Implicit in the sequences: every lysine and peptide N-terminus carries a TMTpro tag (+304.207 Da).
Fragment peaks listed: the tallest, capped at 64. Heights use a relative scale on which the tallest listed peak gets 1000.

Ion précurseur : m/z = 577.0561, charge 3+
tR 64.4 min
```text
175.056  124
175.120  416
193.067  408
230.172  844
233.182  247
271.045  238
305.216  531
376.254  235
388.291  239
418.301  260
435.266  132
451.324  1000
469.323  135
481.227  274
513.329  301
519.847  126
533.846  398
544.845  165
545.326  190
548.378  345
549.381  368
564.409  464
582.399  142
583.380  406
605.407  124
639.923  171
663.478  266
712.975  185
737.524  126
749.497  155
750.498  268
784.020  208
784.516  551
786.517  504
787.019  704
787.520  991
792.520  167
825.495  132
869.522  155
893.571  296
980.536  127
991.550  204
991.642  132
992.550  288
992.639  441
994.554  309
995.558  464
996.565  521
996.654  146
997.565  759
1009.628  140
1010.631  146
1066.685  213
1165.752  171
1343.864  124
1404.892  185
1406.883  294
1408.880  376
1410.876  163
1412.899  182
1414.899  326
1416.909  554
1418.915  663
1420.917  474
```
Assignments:
* 451.324 = y1 +K
* 564.409 = y2 +I
* 663.478 = y3 +V
* 792.520 = y4 +E
* 893.571 = y5 +T
* 992.639 = y6 +V
* 737.524 = b1 +K
* 469.323 = b3++ +VT
* 1066.685 = b4 +E
* 533.846 = b4++
* 1165.752 = b5 +V
* 583.380 = b5++
* 639.923 = b6++ +I
* 305.216 = cleaved tag
Candidate: KVTEVIK [near certain]
Calculated monoisotopic mass: 1728.1331 Da; Precursor error: +7.7 ppm; Species: Mus musculus; Order not fixed by the main ion series: none

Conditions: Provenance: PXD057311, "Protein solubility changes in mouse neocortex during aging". The biological material was derived from Mus musculus. Conditions of this sample: run type: fraction series; material: neocortex; fraction: basic pH fraction 20. The digest was prepared with trypsin. Spectra were acquired by HCD fragmentation; the instrument was Orbitrap Exploris 480.